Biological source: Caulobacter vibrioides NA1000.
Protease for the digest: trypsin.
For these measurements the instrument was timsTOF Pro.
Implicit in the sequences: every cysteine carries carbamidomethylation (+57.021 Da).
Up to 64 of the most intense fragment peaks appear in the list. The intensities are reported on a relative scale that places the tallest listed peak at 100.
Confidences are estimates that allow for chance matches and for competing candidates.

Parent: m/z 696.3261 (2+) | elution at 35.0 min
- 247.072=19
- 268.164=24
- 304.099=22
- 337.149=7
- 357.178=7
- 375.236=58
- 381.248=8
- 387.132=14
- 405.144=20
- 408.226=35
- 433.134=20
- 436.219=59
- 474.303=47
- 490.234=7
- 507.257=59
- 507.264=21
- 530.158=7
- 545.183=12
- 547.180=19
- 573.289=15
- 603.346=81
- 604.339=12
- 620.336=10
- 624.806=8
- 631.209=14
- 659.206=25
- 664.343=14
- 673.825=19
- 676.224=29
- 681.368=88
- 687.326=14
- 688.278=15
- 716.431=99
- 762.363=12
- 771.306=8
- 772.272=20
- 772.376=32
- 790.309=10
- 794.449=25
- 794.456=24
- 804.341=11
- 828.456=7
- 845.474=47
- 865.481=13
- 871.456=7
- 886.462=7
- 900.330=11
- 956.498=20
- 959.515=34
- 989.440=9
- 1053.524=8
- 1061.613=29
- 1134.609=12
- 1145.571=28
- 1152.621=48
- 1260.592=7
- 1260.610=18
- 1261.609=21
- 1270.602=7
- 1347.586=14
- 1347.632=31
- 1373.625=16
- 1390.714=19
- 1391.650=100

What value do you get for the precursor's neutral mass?
1390.638 Da, from (m/z − 1.00728) × 2.

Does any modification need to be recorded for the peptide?
Negative.

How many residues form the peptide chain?
It has 12 residues.

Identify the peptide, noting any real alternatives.
MDGENELEVLSR
Probability: 99%

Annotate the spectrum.
b2 (247.072), b3 (304.099), int. NEL (357.178), y3 (375.236), a4 (405.144), b4 (433.134), y4 (474.303), b5-NH3 (530.158), b5 (547.180), y10++ (573.289), y5 (603.346), b6-NH3 (659.206), b6 (676.224), prec-H2O++ (687.326), y6 (716.431), b7-H2O (771.306), b7-NH3 (772.272), y7-NH3 (828.456), y7 (845.474), b8-H2O (900.330), y8 (959.515), y10 (1145.571), y11 (1260.610), y11 M+1 (1261.609), prec (1391.650)

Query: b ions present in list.
b2, b3, b4, b5 and b6.

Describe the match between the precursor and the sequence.
The error is -1.6 ppm, given a calculated m/z of 696.3272.